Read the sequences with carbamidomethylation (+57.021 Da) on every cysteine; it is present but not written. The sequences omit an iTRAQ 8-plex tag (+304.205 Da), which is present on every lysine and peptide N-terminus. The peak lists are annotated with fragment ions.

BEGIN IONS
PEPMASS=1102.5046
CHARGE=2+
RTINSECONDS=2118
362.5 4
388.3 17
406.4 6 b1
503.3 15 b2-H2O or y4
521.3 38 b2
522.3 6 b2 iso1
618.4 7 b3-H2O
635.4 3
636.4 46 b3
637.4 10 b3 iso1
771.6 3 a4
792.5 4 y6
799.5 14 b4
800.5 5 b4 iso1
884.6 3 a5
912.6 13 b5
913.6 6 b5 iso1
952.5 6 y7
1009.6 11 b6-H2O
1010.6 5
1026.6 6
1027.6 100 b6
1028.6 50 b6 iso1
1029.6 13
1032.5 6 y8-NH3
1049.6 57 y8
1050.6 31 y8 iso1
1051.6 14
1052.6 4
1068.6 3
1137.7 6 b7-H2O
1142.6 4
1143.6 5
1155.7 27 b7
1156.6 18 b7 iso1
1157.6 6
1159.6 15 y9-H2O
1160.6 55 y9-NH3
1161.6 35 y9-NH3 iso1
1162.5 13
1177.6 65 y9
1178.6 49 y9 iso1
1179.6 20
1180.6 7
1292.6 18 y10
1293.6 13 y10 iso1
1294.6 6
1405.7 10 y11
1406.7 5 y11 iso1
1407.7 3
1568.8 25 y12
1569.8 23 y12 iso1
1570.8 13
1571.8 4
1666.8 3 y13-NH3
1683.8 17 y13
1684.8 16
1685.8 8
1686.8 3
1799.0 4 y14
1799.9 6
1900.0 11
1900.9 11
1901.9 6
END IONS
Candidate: TDDYLDQPCCETINR
Confidence in the match: good, 90%
Other candidates: none found
Modified residues: only the fixed ones | Calculated monoisotopic mass: 2202.9828 Da | Precursor error: +5.4 ppm | Share of listed intensity explained: 80% | Cleavages seen: 9 of 14 | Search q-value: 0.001 | Protein: Rab GDP dissociation inhibitor beta (Gdi2, P50399) | Order not fixed by the main ion series: C10-R15

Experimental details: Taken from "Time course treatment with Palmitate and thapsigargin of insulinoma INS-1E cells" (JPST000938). The sample comes from Rattus rattus. Enzyme: trypsin. Fragmentation by CID; spectra measured on LTQ Orbitrap Velos. Fragment masses are of low resolution, good to about 0.5 m/z.